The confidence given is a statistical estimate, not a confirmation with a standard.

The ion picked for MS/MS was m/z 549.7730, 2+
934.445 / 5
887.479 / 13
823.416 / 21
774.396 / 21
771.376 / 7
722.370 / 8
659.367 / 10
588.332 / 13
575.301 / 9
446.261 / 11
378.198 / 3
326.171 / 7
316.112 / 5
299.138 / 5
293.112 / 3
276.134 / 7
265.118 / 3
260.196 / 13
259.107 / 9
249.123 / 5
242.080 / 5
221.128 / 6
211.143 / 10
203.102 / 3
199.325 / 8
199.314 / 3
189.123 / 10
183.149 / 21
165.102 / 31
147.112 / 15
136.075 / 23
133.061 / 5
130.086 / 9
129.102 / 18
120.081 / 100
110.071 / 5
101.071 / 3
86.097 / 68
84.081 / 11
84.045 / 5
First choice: FQTFEGELK (near certain)
Mods: none | Calculated mass: 1097.5393 Da | Mass error: -7.2 ppm | Intensity explained: 60%
Assignments:
m/z 120.081: immonium F
m/z 86.097: immonium L/I
m/z 823.416: y(7)
m/z 129.102: y(1)-18
m/z 147.112: y(1)
m/z 260.196: y(2)
m/z 446.261: y(4)
m/z 84.081: immonium K-17
m/z 259.107: b(2)-17
m/z 575.301: y(5)
m/z 130.086: y(1)-17
m/z 722.370: y(6)
m/z 276.134: b(2)
m/z 221.128: int. TF-28
m/z 316.112: int. EGE
m/z 84.045: immonium E-18
m/z 249.123: int. TF
m/z 101.071: immonium Q

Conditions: Organism(s): Bos taurus. Sample conditions: strain: TBL20 (BL20 infected with Theileria annulata Hissar); material: extracellular vesicles from culture supernatant; treatment: Theileria annulata infection; time: 12 hours conditioning; medium: RPMI with 20% EV-depleted fetal calf serum; extract: ultracentrifugation EV pellet, tryptic digest. The proteins had been digested by trypsin. Mass spectrometer: Q Exactive.